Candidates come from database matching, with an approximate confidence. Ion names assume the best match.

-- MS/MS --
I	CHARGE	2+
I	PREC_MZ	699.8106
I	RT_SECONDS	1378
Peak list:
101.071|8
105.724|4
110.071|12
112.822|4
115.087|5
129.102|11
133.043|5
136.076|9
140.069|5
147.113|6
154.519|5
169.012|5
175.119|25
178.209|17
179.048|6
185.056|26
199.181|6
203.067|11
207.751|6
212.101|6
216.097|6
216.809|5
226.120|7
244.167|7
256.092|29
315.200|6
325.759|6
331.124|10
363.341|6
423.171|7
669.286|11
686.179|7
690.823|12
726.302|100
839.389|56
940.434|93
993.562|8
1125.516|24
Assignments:
y1 +R 175.12
y5 669.29
y6 +G 726.30
y7 +L 839.39
y8 +T 940.43
y10 +GQ 1125.52
b2 +DS 203.07
b4 +AG 331.12
b2-H2O 185.06
b3-H2O 256.09
int SAG 216.10
imm. Q 101.07
imm. Y 136.08
Sequence: DSAGQTLGSEYDR (99%)
Calculated mass: 1397.6059 Da; Share of listed intensity explained: 70%; Cleavages seen: 8 of 12; Stretches of unproven order: D1-S2, S9-D12

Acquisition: Sample details: run type: standard; material: synthetic tryptic peptide pool. Spectra were acquired by HCD fragmentation; the instrument was Orbitrap Fusion ETD. The sample consists of synthetic peptides.